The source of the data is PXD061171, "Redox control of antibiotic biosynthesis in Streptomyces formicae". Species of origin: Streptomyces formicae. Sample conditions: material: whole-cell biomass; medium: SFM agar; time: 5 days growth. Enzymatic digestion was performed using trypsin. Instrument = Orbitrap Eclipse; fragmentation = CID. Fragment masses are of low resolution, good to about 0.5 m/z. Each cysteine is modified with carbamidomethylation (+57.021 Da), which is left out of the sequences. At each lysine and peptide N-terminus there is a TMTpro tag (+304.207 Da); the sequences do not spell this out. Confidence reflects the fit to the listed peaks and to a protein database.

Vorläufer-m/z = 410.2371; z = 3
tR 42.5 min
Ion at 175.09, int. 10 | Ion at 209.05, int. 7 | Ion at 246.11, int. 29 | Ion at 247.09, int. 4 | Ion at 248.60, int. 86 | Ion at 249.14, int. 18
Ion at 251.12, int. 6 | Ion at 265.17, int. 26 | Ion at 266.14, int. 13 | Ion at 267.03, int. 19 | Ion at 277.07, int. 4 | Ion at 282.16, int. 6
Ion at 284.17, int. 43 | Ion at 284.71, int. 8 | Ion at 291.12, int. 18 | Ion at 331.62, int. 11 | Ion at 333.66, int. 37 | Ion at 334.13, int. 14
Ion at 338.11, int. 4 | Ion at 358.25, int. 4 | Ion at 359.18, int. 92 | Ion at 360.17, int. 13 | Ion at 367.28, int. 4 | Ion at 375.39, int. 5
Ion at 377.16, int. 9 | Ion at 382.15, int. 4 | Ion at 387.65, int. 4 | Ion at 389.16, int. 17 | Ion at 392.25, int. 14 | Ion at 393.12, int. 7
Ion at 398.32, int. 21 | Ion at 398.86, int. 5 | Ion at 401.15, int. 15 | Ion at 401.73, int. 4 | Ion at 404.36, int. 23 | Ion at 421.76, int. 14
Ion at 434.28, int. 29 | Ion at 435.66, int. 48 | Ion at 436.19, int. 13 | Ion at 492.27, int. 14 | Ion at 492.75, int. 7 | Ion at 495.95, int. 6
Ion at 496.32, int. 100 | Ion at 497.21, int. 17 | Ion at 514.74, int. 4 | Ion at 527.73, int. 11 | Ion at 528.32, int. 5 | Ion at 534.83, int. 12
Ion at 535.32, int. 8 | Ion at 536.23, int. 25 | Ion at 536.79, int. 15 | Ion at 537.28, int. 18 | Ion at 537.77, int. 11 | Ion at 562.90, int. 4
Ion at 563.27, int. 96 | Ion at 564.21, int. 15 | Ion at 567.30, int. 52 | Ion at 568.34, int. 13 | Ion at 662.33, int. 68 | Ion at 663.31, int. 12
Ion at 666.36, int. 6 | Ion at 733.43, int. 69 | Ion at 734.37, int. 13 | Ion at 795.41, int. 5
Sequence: EEVAHLAR (99%)
Modifications: only the fixed ones; Calculated monoisotopic mass: 1227.6896 Da; Precursor error: -0.1 ppm; Share of listed intensity explained: 71%; Bond coverage: 7 of 7; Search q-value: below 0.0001; Protein's organism: Streptomyces formicae; Precursor neutral mass: 1227.689 Da
Peak assignments: 175.09 y1; 246.11 y2; 248.60 y4^2; 284.17 y5^2; 333.66 y6^2; 358.25 b4-H2O^2; 359.18 y3; 360.17 y3 isotope; 367.28 b4^2; 398.32 y7^2; 404.36 parent-H2O^3; 434.28 b1; 435.66 b5^2; 492.27 b6^2; 496.32 y4; 497.21 y4 isotope; 527.73 b7^2; 535.32 a2; 563.27 b2; 564.21 b2 isotope; 567.30 y5; 568.34 y5 isotope; 662.33 b3; 663.31 b3 isotope; 666.36 y6; 733.43 b4; 734.37 b4 isotope; 795.41 y7